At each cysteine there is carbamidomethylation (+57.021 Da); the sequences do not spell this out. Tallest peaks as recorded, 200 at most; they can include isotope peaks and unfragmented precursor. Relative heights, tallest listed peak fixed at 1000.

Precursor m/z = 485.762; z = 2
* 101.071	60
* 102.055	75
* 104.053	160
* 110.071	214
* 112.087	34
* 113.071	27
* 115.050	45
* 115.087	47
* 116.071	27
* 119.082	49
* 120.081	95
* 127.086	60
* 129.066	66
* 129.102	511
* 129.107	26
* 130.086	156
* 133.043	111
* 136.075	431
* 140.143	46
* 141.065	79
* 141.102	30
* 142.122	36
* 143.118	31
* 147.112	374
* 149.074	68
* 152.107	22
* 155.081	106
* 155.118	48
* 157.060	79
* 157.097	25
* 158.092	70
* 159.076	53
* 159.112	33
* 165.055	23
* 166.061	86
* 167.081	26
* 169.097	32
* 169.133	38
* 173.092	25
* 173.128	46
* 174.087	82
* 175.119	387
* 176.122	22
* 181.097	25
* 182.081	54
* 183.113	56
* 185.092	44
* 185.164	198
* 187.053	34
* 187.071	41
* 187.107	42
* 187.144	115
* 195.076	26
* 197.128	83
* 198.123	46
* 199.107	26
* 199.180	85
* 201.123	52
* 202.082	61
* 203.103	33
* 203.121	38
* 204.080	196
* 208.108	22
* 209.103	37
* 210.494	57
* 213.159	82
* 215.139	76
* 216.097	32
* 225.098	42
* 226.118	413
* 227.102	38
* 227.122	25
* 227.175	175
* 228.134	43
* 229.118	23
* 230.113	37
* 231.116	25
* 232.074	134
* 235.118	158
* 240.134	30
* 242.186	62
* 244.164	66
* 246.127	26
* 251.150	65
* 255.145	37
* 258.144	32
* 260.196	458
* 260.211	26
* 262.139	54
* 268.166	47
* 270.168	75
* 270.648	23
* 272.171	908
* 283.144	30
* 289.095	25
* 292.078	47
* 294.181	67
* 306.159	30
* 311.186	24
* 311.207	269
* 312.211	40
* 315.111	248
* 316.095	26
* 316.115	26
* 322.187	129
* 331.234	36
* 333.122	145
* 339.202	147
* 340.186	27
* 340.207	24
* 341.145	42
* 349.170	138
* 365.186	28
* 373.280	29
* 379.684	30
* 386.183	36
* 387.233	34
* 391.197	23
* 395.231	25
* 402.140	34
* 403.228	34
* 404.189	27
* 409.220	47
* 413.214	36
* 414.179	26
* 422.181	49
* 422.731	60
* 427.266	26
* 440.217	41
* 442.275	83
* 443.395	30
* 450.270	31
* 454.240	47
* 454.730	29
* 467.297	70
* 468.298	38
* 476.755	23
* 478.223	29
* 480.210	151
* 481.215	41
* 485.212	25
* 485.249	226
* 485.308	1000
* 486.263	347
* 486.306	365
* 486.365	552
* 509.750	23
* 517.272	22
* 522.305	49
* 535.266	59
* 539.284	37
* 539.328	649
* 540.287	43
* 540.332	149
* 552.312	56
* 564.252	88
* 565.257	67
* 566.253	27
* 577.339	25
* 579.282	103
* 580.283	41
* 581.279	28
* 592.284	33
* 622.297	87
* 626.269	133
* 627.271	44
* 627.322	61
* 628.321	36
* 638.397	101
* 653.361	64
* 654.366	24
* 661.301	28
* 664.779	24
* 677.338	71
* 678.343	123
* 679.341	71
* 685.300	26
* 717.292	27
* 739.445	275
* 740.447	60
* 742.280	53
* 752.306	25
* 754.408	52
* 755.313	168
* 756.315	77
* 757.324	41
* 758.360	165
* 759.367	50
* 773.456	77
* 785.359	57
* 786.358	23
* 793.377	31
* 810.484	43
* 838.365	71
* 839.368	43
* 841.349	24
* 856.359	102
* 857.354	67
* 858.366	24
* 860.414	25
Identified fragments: 112.087 = imm R-NH3 | 133.043 = a1 | 158.092 = y1-NH3 | 175.119 = y1 | 176.122 = y1 isotope | 204.080 = a2 | 232.074 = b2 | 268.166 = internal PAV | 270.168 = y5++ | 294.181 = internal VPP | 311.186 = y6-NH3++ | 315.111 = b3-H2O | 316.115 = b3-H2O isotope | 333.122 = b3 | 395.231 = internal TVPP | 414.179 = b4-H2O | 442.275 = y4 | 476.755 = p-H2O++ | 522.305 = y5-NH3 | 539.328 = y5 | 540.332 = y5 isotope | 638.397 = y6 | 739.445 = y7 | 740.447 = y7 isotope | 810.484 = y8
ID: CATVPPAVR
Est. probability: 0.99
Formula: C41H71N13O12S; Calculated mass: 969.5066 Da; Cleavages seen: 6 of 8; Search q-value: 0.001; Source protein: Succinate dehydrogenase [ubiquinone] flavoprotein subunit, mitochondrial (LOC116293155, A0A6P8HUS3); Protein positions: 654-662; Precursor neutral mass: 969.509 Da
Likely co-fragmented peptide: LTEGCSFR (2+), giving 215.139 = b2 | 322.187 = y2 | 409.220 = y3 | 626.269 = y5 | 755.313 = y6 | 856.359 = y7

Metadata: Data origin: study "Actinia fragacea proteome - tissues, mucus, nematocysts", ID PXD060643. In terms of species, the sample is from Actinia fragacea. Experimental condition: material: nematocysts; extract: SDT buffer protein extract, trypsin digest. Protein cleavage by trypsin. Instrument: Q Exactive HF.